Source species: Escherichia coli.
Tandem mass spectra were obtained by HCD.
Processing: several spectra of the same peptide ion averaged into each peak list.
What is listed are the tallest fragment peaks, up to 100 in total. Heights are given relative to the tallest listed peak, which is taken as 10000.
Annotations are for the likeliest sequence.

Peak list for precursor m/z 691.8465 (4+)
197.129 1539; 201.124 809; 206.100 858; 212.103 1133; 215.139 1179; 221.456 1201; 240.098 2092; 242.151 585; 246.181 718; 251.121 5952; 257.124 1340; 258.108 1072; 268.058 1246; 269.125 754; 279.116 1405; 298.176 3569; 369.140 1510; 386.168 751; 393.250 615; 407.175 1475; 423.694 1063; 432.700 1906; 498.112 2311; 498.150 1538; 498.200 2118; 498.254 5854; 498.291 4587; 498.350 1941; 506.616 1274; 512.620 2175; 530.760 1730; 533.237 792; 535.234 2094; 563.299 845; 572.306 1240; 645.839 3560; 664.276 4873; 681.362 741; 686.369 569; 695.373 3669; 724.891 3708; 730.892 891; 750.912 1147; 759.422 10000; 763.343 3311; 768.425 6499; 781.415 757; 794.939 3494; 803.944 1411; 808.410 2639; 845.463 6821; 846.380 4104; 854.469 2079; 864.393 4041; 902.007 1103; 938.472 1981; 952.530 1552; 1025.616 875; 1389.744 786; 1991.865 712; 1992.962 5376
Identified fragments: 246.181 -> y(2) +VK; 393.250 -> y(3) +F; 197.129 -> y(3)^2+; 808.410 -> y(14)^2+; 279.116 -> b(2) +MF; 407.175 -> b(3) +Q; 535.234 -> b(4) +Q; 664.276 -> b(5) +E; 763.343 -> b(6) +V; 864.393 -> b(7) +T; 759.422 -> y(14)-H3PO4^2+; 794.939 -> y(15)-H3PO4^2+; 845.463 -> y(16)-H3PO4^2+; 902.007 -> y(17)-H3PO4^2+; 952.530 -> y(18)-H3PO4^2+; 846.380 -> b(7)-H2O; 251.121 -> a(2); 201.124 -> internal-VT; 212.103 -> internal-PN; 215.139 -> internal-TI; 240.098 -> internal-QE-H2O; 257.124 -> internal-QQ; 258.108 -> internal-QE; 269.125 -> internal-PNG; 386.168 -> internal-QQE; 533.237 -> internal-FQQE
Peptide: MFQQEVTITAPNGLHT[+79.9663]RPAAQFVK, likely, 75% / MFQQEVTIT[+79.9663]APNGLHTRPAAQFVK, unlikely, 15%
Species: Escherichia coli